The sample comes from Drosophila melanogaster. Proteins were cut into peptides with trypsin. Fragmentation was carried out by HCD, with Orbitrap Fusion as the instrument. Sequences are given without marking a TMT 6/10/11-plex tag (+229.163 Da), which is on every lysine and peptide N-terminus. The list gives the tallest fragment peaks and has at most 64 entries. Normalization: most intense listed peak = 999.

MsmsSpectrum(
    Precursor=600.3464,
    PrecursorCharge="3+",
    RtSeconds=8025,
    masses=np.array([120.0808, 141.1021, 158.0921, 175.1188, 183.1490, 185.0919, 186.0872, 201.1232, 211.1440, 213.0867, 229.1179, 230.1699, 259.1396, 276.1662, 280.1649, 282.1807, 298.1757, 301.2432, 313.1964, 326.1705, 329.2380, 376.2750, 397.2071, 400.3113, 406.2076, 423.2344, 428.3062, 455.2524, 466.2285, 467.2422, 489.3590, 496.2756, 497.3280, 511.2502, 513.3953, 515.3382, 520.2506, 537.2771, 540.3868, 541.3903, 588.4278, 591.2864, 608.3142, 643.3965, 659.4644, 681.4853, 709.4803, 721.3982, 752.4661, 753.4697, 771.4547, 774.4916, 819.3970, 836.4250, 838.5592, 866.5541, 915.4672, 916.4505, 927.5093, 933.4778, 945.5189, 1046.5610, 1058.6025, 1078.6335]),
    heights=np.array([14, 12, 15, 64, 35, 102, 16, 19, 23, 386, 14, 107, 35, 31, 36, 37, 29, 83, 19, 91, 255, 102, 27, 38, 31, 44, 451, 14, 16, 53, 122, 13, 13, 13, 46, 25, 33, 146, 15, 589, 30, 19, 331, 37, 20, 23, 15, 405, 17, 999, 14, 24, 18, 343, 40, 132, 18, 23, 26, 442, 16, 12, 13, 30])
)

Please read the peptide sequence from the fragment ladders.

The precursor sits at m/z 600.3464 with charge 3+, so the neutral mass is 1798.017 Da.

From a start of water plus a proton (19.018), the y ions read from the C-terminal end:
y1 175.1188: +156.1010 = R
y2 276.1662: +101.0474 = T
y3 423.2344: +147.0682 = F
y4 537.2771: +114.0427 = N
y5 608.3142: +71.0371 = A
y6 721.3982: +113.0840 = L/I
y7 836.4250: +115.0268 = D
y8 933.4778: +97.0528 = P
y9 1046.5610: +113.0832 = L/I
Spacing between the final y ion and MH+: 752.46 = an unassigned stretch

b ladder as read from the N-terminus, with a proton (1.007) as the base:
b1 329.2380: +328.2307 = V with the terminal +229.16
b2 428.3062: +99.0682 = V
b3 541.3903: +113.0841 = L/I
b5 753.4697: +212.0794 = possibly D + P (order not shown)
b6 866.5541: +113.0844 = L/I
b8 1078.6335: +212.0794 = possibly D + P (order not shown)

Putting the steps together: VVL[gap 212.0794]LPDLANFTR. This is not a full sequence. Each L may be isoleucine.

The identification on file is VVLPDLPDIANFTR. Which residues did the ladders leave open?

Gap 212.0794 -> PD (212.080)
Calculated mass 1798.019 Da; observed 1798.017 Da.

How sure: 0.99
Ions assigned: 120.08 immonium F, 158.09 y1-NH3, 175.12 y1, 183.15 LP-CO internal, 185.09 PD-CO internal, 186.09 AN internal, 201.12 DL-CO internal, 211.14 LP internal, 213.09 PD internal, 229.12 DL internal, 230.17 tag ion, 259.14 y2-NH3, 276.17 y2, 301.24 a1, 326.17 LPD internal, 329.24 b1, 397.21 PDIA internal, 400.31 a2, 406.21 y3-NH3, 423.23 y3, 428.31 b2, 467.24 y8^2, 511.25 PDIAN internal, 513.40 a3, 520.25 y4-NH3, 537.28 y4, 541.39 b3, 591.29 y5-NH3, 608.31 y5, 721.40 y6, 753.47 b5, 819.40 y7-NH3, 836.43 y7, 838.56 a6, 866.55 b6, 915.47 y8-H2O, 916.45 y8-NH3, 933.48 y8, 1046.56 y9, 1078.63 b8